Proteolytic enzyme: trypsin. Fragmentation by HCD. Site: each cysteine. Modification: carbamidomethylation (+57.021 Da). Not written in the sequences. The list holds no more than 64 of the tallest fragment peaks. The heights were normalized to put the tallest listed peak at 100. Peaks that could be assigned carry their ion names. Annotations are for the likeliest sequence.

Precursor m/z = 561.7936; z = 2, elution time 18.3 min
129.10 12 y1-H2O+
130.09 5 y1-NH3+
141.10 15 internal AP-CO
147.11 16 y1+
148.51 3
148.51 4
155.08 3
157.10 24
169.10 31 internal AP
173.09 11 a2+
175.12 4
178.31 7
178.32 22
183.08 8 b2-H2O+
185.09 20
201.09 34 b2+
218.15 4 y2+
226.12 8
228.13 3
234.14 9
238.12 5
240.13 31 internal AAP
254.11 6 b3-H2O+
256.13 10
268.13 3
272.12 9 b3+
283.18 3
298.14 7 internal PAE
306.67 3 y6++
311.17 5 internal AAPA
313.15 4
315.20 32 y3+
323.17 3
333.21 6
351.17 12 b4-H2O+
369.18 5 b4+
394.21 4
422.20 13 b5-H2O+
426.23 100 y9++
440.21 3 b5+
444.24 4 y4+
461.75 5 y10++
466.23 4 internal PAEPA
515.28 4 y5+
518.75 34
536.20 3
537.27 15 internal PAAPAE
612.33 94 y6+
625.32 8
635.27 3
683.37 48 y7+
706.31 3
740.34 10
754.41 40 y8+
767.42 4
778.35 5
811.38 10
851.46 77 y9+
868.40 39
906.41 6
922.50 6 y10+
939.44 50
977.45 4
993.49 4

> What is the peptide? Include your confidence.
EAAPAAPAEPAK
Conf.: confident

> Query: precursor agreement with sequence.
The computed m/z is 561.7931; the error is therefore +0.9 ppm.

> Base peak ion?
m/z 426.23 is y9++: the last 9 residues (PAAPAEPAK), charge 2+.

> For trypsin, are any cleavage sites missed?
No missed cleavages.

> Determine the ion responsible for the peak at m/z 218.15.
The peak at m/z 218.15 is assigned to y2+, which represents the last 2 residues (AK), charge 1+.